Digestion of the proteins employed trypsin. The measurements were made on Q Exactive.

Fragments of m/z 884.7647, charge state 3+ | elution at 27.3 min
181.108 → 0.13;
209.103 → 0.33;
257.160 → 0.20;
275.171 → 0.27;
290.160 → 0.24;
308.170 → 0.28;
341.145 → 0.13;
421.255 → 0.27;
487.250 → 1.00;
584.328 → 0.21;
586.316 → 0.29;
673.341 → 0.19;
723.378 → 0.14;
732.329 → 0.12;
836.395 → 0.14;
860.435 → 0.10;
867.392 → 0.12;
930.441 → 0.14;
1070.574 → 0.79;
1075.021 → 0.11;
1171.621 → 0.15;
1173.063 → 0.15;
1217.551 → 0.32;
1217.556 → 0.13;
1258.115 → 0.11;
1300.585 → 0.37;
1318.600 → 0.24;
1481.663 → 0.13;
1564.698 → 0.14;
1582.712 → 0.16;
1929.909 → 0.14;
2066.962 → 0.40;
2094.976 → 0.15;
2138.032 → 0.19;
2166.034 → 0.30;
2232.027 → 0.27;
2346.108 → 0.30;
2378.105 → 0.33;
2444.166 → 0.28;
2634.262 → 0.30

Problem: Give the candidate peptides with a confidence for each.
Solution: {"HAVLHDEQTGETYTPLHHVPDQK": "very strong, 99%"}

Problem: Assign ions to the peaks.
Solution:
a2 181.108
b2 209.103
y2-H2O 257.160
y2 275.171
b3-H2O 290.160
b3 308.170
internal-PDQ 341.145
b4 421.255
y4 487.250
internal-PLHHV 584.328
y5 586.316
b6 673.341
y6 723.378
b13-H2O^2+ 732.329
y7 860.435
b8 930.441
y9 1070.574
y10 1171.621
y20^2+ 1173.063
b11 1217.556
y22^2+ 1258.115
b12-H2O 1300.585
b12 1318.600
b13 1481.663
b14-H2O 1564.698
b14 1582.712
b17 1929.909
b18 2066.962
y18 2094.976
a19 2138.032
b19 2166.034
y19 2232.027
b21 2378.105
y21 2444.166